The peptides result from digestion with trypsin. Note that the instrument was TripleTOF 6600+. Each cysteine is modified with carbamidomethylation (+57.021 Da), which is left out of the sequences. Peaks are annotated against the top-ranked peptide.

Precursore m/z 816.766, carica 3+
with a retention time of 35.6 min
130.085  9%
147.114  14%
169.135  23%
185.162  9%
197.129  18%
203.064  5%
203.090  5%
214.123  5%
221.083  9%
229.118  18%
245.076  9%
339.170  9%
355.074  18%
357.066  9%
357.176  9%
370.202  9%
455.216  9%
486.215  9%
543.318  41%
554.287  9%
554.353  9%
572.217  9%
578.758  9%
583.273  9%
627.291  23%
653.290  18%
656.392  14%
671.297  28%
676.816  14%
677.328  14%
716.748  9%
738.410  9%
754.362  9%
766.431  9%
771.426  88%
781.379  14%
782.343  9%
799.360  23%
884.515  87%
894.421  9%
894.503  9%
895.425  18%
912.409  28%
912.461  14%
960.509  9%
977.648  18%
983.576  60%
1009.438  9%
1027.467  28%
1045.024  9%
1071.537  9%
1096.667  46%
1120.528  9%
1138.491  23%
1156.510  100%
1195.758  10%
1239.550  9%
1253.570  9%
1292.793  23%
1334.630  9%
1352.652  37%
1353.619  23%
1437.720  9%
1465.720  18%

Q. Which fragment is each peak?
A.
147.11	y1 +K
543.32	y5
656.39	y6 +L
771.43	y7 +D
884.52	y8 +L
983.58	y9 +V
1096.67	y10 +L
1292.79	y12 +PV
671.30	b7
799.36	b8 +Q
1027.47	b10 +ID
1156.51	b11 +E
1253.57	b12 +P
1352.65	b13 +V
1465.72	b14 +L
130.09	y1-NH3
653.29	b7-H2O
782.34	b8-NH3
894.42	b9-H2O
895.43	b9-NH3
1009.44	b10-H2O
1138.49	b11-H2O
1334.63	b13-H2O
1437.72	a14
169.14	int PV-CO
197.13	int PV
229.12	int EV
245.08	int DE
357.18	int EVQ
455.22	int IDEP

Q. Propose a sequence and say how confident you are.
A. EAGANEVQIDEPVLVLDLPEAVK
Certainty: 99%

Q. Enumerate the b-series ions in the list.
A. b7, b8, b10, b11, b12, b13 and b14.

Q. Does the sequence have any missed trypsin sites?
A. None were missed.

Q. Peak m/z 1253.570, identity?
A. m/z: 1253.570 | Ion: b12 | Description: the first 12 residues (EAGANEVQIDEP), charge 1+